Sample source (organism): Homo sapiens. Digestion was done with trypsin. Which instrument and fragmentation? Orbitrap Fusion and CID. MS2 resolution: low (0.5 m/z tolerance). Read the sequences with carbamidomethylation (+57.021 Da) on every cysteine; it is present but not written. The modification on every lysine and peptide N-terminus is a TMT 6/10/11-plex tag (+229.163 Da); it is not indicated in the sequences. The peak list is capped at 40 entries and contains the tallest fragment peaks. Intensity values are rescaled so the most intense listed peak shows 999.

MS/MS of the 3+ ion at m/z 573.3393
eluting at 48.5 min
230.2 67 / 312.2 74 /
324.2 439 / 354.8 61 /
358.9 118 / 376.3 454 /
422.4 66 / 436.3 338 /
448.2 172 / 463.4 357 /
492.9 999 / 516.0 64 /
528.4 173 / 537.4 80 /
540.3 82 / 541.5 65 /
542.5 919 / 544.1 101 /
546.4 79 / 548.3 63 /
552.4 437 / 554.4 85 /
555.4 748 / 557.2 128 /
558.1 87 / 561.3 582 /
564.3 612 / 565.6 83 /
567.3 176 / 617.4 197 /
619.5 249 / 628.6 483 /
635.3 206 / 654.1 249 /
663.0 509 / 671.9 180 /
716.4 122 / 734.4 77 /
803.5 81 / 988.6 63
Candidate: HNNLYLVATSK
Match probability: 99%
Next best: nothing close
Calculated mass: 1716.9928 Da; Backbone bonds with an ion: 7 of 10; From protein: AP-1 complex subunit mu-1 (AP1M1, Q9BXS5); Organism: Homo sapiens; Precursor neutral mass: 1716.996 Da; Order taken from the database: H1-L4
Peak annotations:
mz,ion
376.3,y1
463.4,y2
564.3,y3
635.3,y4
734.4,y5
354.8,b4++
436.3,b5++
492.9,b6++
542.5,b7++
628.6,b9++
671.9,b10++
546.4,y3-H2O
617.4,y4-H2O
716.4,y5-H2O
358.9,y5-H2O++
663.0,b10-H2O++
619.5,y9++ or b9-H2O++